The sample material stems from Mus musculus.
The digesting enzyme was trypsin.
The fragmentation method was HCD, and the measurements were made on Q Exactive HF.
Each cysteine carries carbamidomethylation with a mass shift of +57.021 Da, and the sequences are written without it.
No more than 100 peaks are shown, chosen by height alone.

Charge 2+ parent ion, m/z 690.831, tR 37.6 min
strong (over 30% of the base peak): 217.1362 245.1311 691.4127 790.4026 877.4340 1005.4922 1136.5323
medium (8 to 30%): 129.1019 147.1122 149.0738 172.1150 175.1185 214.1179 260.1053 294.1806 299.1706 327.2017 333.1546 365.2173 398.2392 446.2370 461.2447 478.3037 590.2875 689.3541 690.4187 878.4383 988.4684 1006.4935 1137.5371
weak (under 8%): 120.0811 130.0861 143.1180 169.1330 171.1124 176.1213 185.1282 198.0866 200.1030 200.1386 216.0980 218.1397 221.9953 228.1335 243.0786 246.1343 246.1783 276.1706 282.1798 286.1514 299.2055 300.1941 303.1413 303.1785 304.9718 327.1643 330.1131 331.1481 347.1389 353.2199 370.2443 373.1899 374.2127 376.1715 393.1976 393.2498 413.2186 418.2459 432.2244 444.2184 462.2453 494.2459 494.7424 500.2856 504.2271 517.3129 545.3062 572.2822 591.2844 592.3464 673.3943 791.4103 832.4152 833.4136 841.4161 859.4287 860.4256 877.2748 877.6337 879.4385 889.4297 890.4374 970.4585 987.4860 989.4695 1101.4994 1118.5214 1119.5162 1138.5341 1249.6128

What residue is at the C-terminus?
Arginine, i.e. R.

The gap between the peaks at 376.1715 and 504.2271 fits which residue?
They sit 128.0556 apart, and that matches glutamine (Q) (residue mass 128.0586).

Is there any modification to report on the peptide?
No.

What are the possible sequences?
MLMQSTVESAQR
Certainty: 0.99
Other candidates: none

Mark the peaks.
175.1185 = y1+ | 303.1785 = y2+ | 374.2127 = y3+ | 461.2447 = y4+ | 590.2875 = y5+ | 790.4026 = y7+ | 877.4340 = y8+ | 1005.4922 = y9+ | 1136.5323 = y10+ | 1249.6128 = y11+ | 245.1311 = b2+ | 376.1715 = b3+ | 504.2271 = b4+ | 286.1514 = y2-NH3+ | 444.2184 = y4-NH3+ | 572.2822 = y5-H2O+ | 859.4287 = y8-H2O+ | 987.4860 = y9-H2O+ | 988.4684 = y9-NH3+ | 494.2459 = y9-H2O++ | 1118.5214 = y10-H2O+ | 217.1362 = a2+ | 198.0866 = QS-H2O internal | 200.1030 = AQ internal | 216.0980 = QS internal | 260.1053 = MQ internal | 347.1389 = MQS internal | 373.1899 = LMQ internal | 176.1213 = y1+ isotope | 218.1397 = a2+ isotope | 246.1343 = b2+ isotope | 462.2453 = y4+ isotope | 791.4103 = y7+ isotope | 860.4256 = y8-H2O+ isotope | 878.4383 = y8+ isotope | 879.4385 = y8+ 2nd isotope | 989.4695 = y9-NH3+ isotope | 1006.4935 = y9+ isotope | 1119.5162 = y10-H2O+ isotope | 1137.5371 = y10+ isotope | 1138.5341 = y10+ 2nd isotope

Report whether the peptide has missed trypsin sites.
Missed sites: 0.